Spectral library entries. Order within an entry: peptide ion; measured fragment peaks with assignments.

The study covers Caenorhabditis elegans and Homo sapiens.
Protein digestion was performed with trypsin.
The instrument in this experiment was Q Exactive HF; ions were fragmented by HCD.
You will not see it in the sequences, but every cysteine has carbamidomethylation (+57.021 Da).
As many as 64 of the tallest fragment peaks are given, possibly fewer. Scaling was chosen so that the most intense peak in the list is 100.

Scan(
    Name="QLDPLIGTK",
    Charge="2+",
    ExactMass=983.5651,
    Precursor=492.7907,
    ms2={70.066: (27, "Imm-P"), 72.081: 22, 74.061: (10, "Imm-T"), 84.045: (16, "Imm-Q-NH3"), 84.081: (20, "Imm-K-NH3"), 86.097: (100, "Imm-L/I"), 88.040: (12, "Imm-D"), 101.071: (11, "a_1"), 102.055: 7, 110.072: 19, 120.081: 19, 123.117: 27, 129.066: 9, 129.102: (33, "y_1-H2O"), 130.086: (28, "y_1-NH3"), 136.076: 11, 141.066: 7, 141.102: 7, 147.113: (45, "y_1"), 169.097: 9, 175.121: 9, 183.150: (17, "int(PL-CO)"), 184.133: 9, 185.092: (7, "int(DP-CO)"), 196.145: 22, 197.129: 51, 201.123: (7, "y_4-NH3²⁺"), 202.107: 8, 211.144: (16, "int(PL)"), 213.088: (6, "int(DP)"), 214.155: (23, "a_2"), 216.123: 13, 224.140: (10, "b_2-H2O"), 225.123: (17, "b_2-NH3"), 233.165: 5, 248.161: (10, "y_2"), 260.197: 4, 262.139: 7, 284.186: 10, 284.684: 48, 285.185: 66, 287.171: (5, "y_3-H2O"), 291.193: 5, 291.695: 11, 298.195: 6, 305.182: (45, "y_3"), 314.705: (19, "y_6²⁺"), 326.173: (13, "int(LDP)"), 339.167: (22, "b_3-H2O"), 340.151: (7, "b_3-NH3"), 351.202: 31, 384.736: 7, 385.237: 23, 391.743: 7, 392.245: 23, 400.254: (4, "y_4-H2O"), 418.266: (28, "y_4"), 437.203: (12, "b_4-NH3"), 483.787: (23, "precursor-H2O²⁺"), 529.330: 5, 531.349: (7, "y_5"), 549.304: (11, "b_5-H2O"), 628.404: (43, "y_6"), 743.436: (12, "y_7")}
)
Match confidence: 99%